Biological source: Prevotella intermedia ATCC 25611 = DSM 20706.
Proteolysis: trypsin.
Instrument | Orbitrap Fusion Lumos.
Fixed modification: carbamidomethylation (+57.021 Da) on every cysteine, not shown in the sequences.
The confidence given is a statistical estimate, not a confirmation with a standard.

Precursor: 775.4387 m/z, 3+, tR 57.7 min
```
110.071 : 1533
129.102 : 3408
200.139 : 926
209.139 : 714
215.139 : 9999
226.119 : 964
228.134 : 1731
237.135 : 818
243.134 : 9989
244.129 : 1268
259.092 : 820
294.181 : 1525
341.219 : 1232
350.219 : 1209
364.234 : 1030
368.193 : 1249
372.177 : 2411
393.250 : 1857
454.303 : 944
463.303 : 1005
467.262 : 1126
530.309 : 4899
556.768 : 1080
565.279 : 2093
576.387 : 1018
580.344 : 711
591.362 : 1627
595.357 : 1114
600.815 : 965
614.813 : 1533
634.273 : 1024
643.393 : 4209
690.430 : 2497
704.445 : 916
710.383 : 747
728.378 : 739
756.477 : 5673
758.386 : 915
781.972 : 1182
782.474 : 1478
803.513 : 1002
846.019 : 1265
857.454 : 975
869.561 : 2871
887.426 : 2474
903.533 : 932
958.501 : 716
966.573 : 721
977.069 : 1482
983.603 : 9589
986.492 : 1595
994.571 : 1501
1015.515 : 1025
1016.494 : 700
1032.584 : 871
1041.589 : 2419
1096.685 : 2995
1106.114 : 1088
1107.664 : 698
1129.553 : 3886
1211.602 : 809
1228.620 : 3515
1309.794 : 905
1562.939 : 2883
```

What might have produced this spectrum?
LEEFDKPGVNVINIIIHVFK
Probability: 0.99

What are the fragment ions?
- y2, 294.18
- y3, 393.25
- y4, 530.31
- y5, 643.39
- y6, 756.48
- y7, 869.56
- y8, 983.60
- y9, 1096.69
- y11, 1309.79
- y14, 1562.94
- y14(2+), 781.97
- y15(2+), 846.02
- y16(2+), 903.53
- y17(2+), 977.07
- y18(2+), 1041.59
- y19(2+), 1106.11
- b2, 243.13
- b3, 372.18
- b5, 634.27
- b9, 1015.52
- b10, 1129.55
- b10(2+), 565.28
- b11, 1228.62
- b11(2+), 614.81
- b13(2+), 728.38
- y1-H2O, 129.10
- y8-NH3, 966.57
- y18-H2O(2+), 1032.58
- b10-NH3(2+), 556.77
- b11-NH3, 1211.60
- a2, 215.14
- int. IN-CO, 200.14
- int. HV-CO, 209.14
- int. IN, 228.13
- int. HV, 237.14
- int. DK, 244.13
- int. EE, 259.09
- int. INI, 341.22
- int. IHV, 350.22
- int. IIH, 364.23
- int. PGVN, 368.19
- int. INII, 454.30
- int. IIHV, 463.30
- int. PGVNV, 467.26
- int. PGVNVI, 580.34
- immonium H, 110.07
- y14(2+) iso1, 782.47

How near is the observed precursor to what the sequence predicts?
The m/z calculates to 775.4386, so the error is +0.1 ppm.

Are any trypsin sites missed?
No site was missed.